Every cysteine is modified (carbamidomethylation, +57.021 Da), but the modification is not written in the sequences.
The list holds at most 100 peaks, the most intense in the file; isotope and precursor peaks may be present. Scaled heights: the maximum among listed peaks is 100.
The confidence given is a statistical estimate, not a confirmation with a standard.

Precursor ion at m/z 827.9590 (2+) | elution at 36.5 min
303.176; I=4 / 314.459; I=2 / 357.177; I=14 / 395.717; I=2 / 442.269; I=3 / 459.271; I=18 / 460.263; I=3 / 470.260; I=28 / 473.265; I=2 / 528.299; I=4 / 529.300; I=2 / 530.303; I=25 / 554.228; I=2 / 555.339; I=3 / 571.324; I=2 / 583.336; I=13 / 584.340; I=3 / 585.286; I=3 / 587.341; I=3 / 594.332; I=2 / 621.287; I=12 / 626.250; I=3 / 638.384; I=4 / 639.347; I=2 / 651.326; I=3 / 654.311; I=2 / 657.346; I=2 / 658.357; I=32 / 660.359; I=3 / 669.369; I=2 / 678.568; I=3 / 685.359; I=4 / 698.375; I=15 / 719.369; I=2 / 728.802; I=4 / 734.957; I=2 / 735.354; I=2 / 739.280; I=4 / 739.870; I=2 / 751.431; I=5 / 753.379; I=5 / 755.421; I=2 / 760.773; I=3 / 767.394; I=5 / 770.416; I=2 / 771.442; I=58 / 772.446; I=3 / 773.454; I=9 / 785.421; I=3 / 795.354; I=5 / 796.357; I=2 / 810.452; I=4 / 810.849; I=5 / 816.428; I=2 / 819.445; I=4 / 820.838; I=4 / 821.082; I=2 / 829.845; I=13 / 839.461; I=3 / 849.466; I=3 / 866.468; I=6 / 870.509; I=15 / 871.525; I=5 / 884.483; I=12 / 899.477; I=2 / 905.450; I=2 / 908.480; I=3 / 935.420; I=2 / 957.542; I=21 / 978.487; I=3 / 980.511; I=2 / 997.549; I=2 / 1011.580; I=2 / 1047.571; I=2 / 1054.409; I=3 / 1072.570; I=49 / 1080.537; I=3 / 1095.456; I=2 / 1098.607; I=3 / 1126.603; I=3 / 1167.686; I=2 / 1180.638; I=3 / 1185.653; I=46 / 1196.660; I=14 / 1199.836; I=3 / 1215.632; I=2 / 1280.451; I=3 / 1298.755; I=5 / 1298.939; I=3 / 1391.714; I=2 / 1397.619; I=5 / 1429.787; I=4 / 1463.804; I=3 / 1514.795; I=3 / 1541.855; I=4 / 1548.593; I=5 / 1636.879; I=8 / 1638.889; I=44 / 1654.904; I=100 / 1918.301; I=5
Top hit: INEIIDSVLQAGVQR
Est. probability: 99%
Mods: none
Formula: C71H123N21O24
Calculated mass: 1653.9050 Da
Mass error: -0.9 ppm
Intensity explained: 63%
Bonds covered: 11 of 14
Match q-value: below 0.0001
Source protein: Cytoskeleton assembly control protein (PDIGIT_LOCUS8702, A0A9W4UFQ7)
Species: Periconia digitata
Order taken from the database: N2-E3, G12-V13, Q14-R15
Interpreted peaks: 303.176 -> y2, 459.271 -> y4, 530.303 -> y5, 658.357 -> y6, 771.442 -> y7, 870.509 -> y8, 957.542 -> y9, 1072.570 -> y10, 1185.653 -> y11, 1298.755 -> y12, 1541.855 -> y14, 357.177 -> b3, 470.260 -> b4, 583.336 -> b5, 698.375 -> b6, 884.483 -> b8, 997.549 -> b9, 1196.660 -> b11, 767.394 -> b7-H2O, 866.468 -> b8-H2O, 980.511 -> b9-NH3, 819.445 -> precursor-NH3²⁺, 1654.904 -> precursor, 584.340 -> b5 iso1, 772.446 -> y7 iso1

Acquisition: Species: Periconia digitata. The digestion used trypsin. MS instrument: timsTOF Pro.